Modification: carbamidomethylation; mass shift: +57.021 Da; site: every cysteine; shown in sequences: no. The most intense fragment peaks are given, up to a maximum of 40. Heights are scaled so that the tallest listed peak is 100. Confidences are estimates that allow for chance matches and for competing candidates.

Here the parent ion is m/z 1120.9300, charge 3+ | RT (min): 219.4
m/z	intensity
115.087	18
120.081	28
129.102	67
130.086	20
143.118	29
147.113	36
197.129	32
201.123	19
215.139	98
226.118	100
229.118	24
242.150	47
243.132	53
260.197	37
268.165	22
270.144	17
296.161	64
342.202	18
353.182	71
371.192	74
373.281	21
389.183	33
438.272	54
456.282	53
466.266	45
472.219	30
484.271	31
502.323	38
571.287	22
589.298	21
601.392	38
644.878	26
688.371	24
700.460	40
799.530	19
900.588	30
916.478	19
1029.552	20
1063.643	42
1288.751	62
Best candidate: ELAGIVCTLNSENKVDLTNPQYTVVVEIIK isolated at M+1
Probability correct: 70%
Competing matches: ELAGIVCTLNSENKVDLTN[Deamidated]PQYTVVVEIIK - 10%; ELAGIVCTLNSEN[Deamidated]KVDLTNPQYTVVVEIIK - 5%; ELAGIVCTLN[Deamidated]SENKVDLTNPQYTVVVEIIK - 5%
Protein match: THUMP domain-containing protein 1 (THUMPD1, Q9NXG2); Position in protein: 216-245
Peak identities (first sequence): 226.118 -> internal-PQ, 215.139 -> a2, 371.192 -> b4, 353.182 -> b4-H2O, 129.102 -> y1-H2O, 296.161 -> b3-H2O, 1288.751 -> y11, 243.132 -> b2, 456.282 -> a5, 242.150 -> internal-LAG, 466.266 -> b5-H2O, 1063.643 -> y9, 700.460 -> y6, 601.392 -> y5, 502.323 -> y4, 260.197 -> y2, 147.113 -> y1, 389.183 -> internal-PQY, 484.271 -> b5, 644.878 -> y11²⁺, 688.371 -> internal-PQYTVV, 229.118 -> internal-DL, 373.281 -> y3, 589.298 -> internal-PQYTV, 130.086 -> y1-NH3, 201.123 -> internal-TV, 799.530 -> y7, 342.202 -> internal-VEI

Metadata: Sample from Homo sapiens. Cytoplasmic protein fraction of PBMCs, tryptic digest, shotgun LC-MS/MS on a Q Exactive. Experimental condition: material: peripheral blood mononuclear cells; treatment: inflammatory stimulation plus dexamethasone; extract: cytoplasmic proteins. Protease: trypsin. Fragmentation = HCD.